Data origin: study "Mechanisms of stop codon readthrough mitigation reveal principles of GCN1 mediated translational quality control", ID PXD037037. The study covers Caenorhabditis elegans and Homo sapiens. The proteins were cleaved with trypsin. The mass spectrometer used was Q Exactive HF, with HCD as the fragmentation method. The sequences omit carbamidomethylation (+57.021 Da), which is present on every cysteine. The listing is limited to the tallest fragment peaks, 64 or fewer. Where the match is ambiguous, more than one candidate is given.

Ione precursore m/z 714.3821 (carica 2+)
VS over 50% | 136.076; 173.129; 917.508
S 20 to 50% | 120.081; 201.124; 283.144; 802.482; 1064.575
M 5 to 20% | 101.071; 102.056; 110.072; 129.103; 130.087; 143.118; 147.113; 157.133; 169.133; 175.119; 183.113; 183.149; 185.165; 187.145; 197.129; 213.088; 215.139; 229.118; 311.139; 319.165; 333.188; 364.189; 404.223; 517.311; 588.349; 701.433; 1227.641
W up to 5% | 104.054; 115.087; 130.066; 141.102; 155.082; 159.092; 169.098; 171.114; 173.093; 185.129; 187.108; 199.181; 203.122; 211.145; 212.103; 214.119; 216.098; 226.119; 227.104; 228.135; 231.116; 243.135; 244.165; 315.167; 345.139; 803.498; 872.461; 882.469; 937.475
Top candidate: SIYFN[Deamidated]TLALAGTR
Est. probability: 0.99
Modified residues: deamidation on N5 | Chemical formula: C65H102N16O20 | Calculated monoisotopic mass: 1426.7456 Da | Matched intensity: 71% | Bond coverage: 10 of 12 | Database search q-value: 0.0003 | Protein's organism: Caenorhabditis elegans | Precursor neutral mass: 1426.750 Da | Stretches of unproven order: S1-I2, G11-T12
Ion assignments: 120.081 -> imm F | 136.076 -> imm Y | 157.133 -> int LA-28 | 173.129 -> a2 | 175.119 -> y1 | 183.113 -> b2-18 | 185.129 -> int LA | 187.145 -> int TL-28 | 197.129 -> int TL-18 | 201.124 -> b2 | 215.139 -> int TL | 283.144 -> int YF-28 | 311.139 -> int YF | 333.188 -> y3 | 364.189 -> b3 | 404.223 -> y4 | 517.311 -> y5 | 588.349 -> y6 | 701.433 -> y7 | 802.482 -> y8 | 917.508 -> y9 | 1064.575 -> y10 | 1227.641 -> y11